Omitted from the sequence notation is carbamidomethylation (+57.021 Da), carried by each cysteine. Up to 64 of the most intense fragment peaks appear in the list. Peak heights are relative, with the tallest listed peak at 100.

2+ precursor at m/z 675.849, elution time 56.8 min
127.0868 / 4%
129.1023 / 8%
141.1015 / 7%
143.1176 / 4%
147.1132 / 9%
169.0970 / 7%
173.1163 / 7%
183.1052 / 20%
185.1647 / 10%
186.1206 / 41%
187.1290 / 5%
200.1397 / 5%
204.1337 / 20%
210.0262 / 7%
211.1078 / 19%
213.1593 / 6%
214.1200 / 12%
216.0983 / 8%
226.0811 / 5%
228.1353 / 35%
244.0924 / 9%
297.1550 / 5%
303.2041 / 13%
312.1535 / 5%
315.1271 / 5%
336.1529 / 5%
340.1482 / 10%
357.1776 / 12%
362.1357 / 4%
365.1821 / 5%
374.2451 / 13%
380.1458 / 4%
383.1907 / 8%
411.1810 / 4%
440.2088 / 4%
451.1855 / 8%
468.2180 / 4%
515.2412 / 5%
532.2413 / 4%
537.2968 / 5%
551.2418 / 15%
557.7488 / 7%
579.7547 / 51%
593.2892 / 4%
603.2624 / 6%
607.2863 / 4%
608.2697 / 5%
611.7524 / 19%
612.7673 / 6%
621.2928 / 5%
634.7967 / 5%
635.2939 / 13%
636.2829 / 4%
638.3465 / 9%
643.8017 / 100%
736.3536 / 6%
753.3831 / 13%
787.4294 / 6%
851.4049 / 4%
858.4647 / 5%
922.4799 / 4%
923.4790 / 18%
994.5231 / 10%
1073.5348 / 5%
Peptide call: LNEAGIDTYAVGK - 0.99
Molecular formula: C59H95N15O21
Theoretical neutral mass: 1349.6827 Da
Bond coverage: 10 of 12
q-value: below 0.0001
Organism: Streptococcus pneumoniae
Precursor neutral mass: 1349.683 Da
Residues the ladder does not order: L1-N2, G5-I6
Peak identities:
127.0868 / 4% ?
129.1023 / 8% y1-H2O
141.1015 / 7% ?
143.1176 / 4% ?
147.1132 / 9% y1
169.0970 / 7% ?
173.1163 / 7% ?
183.1052 / 20% ?
185.1647 / 10% ?
186.1206 / 41% ?
187.1290 / 5% ?
200.1397 / 5% a2
204.1337 / 20% y2
210.0262 / 7% ?
211.1078 / 19% b2-NH3
213.1593 / 6% ?
214.1200 / 12% ?
216.0983 / 8% ?
226.0811 / 5% ?
228.1353 / 35% b2
244.0924 / 9% ?
297.1550 / 5% ?
303.2041 / 13% y3
312.1535 / 5% ?
315.1271 / 5% ?
336.1529 / 5% ?
340.1482 / 10% b3-NH3
357.1776 / 12% b3
362.1357 / 4% internal DTY-H2O
365.1821 / 5% ?
374.2451 / 13% y4
380.1458 / 4% internal DTY
383.1907 / 8% ?
411.1810 / 4% b4-NH3
440.2088 / 4% ?
451.1855 / 8% internal DTYA
468.2180 / 4% b5-NH3
515.2412 / 5% ?
532.2413 / 4% ?
537.2968 / 5% y5
551.2418 / 15% ?
557.7488 / 7% ?
579.7547 / 51% ?
593.2892 / 4% ?
603.2624 / 6% ?
607.2863 / 4% ?
608.2697 / 5% ?
611.7524 / 19% ?
612.7673 / 6% ?
621.2928 / 5% ?
634.7967 / 5% ?
635.2939 / 13% ?
636.2829 / 4% ?
638.3465 / 9% y6
643.8017 / 100% ?
736.3536 / 6% y7-NH3
753.3831 / 13% y7
787.4294 / 6% ?
851.4049 / 4% ?
858.4647 / 5% ?
922.4799 / 4% ?
923.4790 / 18% y9
994.5231 / 10% y10
1073.5348 / 5% ?

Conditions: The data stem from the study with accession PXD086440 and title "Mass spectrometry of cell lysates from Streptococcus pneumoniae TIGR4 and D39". Organisms in this study: Streptococcus pneumoniae TIGR4 and Streptococcus pneumoniae D39. Proteolytic enzyme: trypsin. The instrument in this experiment was Q Exactive HF.